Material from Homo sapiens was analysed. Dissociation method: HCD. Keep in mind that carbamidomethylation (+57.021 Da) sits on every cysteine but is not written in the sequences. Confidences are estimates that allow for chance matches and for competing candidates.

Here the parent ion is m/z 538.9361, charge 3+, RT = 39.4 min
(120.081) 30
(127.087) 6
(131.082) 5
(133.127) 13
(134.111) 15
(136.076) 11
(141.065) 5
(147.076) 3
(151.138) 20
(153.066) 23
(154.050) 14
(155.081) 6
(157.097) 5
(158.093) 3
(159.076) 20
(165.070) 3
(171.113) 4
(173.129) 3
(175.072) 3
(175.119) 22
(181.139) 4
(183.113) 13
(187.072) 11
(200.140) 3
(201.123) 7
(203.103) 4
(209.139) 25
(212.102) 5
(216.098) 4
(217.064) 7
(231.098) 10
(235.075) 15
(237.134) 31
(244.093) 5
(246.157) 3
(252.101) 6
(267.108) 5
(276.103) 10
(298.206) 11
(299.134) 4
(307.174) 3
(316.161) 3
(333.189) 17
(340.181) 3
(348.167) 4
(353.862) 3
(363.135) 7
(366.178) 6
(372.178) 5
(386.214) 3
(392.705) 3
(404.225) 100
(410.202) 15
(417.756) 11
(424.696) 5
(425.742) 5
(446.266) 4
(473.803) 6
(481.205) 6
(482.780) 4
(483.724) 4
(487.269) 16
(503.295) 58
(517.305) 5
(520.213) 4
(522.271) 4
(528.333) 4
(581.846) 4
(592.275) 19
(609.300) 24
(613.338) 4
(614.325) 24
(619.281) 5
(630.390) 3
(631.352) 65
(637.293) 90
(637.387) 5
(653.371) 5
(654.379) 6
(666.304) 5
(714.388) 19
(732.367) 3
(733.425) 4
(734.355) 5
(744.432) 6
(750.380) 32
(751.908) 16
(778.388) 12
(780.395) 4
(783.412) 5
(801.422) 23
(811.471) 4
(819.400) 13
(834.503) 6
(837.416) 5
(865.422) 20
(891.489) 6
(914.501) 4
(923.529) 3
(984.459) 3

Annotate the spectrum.
175.119 -> y1 +R | 246.157 -> y2 +A | 333.189 -> y3 +S | 404.225 -> y4 +A | 503.295 -> y5 +V | 631.352 -> y6 +Q | 778.388 -> y7 +M[+15.9949] | 865.422 -> y8 +S | 237.134 -> b2 +HV | 366.178 -> b3 +E | 481.205 -> b4 +D | 637.293 -> b6 +GV | 750.380 -> b7 +L | 837.416 -> b8 +S | 158.093 -> y1-NH3 | 316.161 -> y3-NH3 | 386.214 -> y4-H2O | 613.338 -> y6-H2O | 614.325 -> y6-NH3 | 307.174 -> y6-H2O^2 | 714.388 -> y7-CH4SO | 801.422 -> y8-CH4SO | 424.696 -> y8-NH3^2 | 914.501 -> y9-CH4SO | 348.167 -> b3-H2O | 520.213 -> b5-H2O | 619.281 -> b6-H2O | 732.367 -> b7-H2O | 819.400 -> b8-H2O | 410.202 -> b8-H2O^2 | 483.724 -> b9-H2O^2 | 209.139 -> a2 | 609.300 -> a6 | 131.082 -> AS-CO internal | 141.065 -> AS-H2O internal | 157.097 -> GV internal | 159.076 -> AS internal | 171.113 -> VA internal | 173.129 -> LS-CO internal | 183.113 -> LS-H2O internal | 201.123 -> LS internal | 217.064 -> SM[+15.9949]-H2O internal | 235.075 -> SM[+15.9949] internal | 276.103 -> M[+15.9949]Q internal | 363.135 -> SM[+15.9949]Q internal

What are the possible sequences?
HVEDGVLSM[+15.9949]QVASAR 99%